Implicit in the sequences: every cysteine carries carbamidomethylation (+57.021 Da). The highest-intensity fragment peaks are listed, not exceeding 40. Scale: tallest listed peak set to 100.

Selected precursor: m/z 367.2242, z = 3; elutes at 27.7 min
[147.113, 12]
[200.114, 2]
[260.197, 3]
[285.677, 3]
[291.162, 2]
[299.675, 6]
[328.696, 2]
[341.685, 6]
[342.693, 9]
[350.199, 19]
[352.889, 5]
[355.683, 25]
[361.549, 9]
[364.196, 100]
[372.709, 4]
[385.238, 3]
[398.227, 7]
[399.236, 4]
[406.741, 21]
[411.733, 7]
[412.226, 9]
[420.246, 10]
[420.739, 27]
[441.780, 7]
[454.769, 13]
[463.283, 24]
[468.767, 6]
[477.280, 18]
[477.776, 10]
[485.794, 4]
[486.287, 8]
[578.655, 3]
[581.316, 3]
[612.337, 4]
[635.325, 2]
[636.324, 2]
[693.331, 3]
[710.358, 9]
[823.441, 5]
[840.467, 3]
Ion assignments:
147.113 → y1 +K
260.197 → y2 +L
200.114 → b1 +[Carbamyl]-R
299.675 → b4^2+ +LRE
364.196 → b5^2+ +E
840.467 → b6 +I
420.739 → b6^2+
477.280 → b7^2+ +L
581.316 → b4-17
291.162 → b4-17^2+
710.358 → b5-17
355.683 → b5-17^2+
823.441 → b6-17
411.733 → b6-18^2+
412.226 → b6-17^2+
468.767 → b7-17^2+
361.549 → parent-17^3+
399.236 → int LRE
Peptide call: [Carbamyl]-RLREEILK (0.90)
Modifications: carbamylation on the N-terminus
Elemental formula: C47H86N16O14
Theoretical neutral mass: 1098.6509 Da
Precursor mass error: -0.2 ppm
Precursor neutral mass: 1098.651 Da
Order taken from the database: L2-E4

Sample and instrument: Organisms in this study: Homo sapiens and Mus musculus. Experimental condition: genotype: JMJD5 catalytically dead mutant. Protein digestion was performed with trypsin. The peptide ions were fragmented by HCD; the mass spectrometer was Orbitrap Fusion Lumos.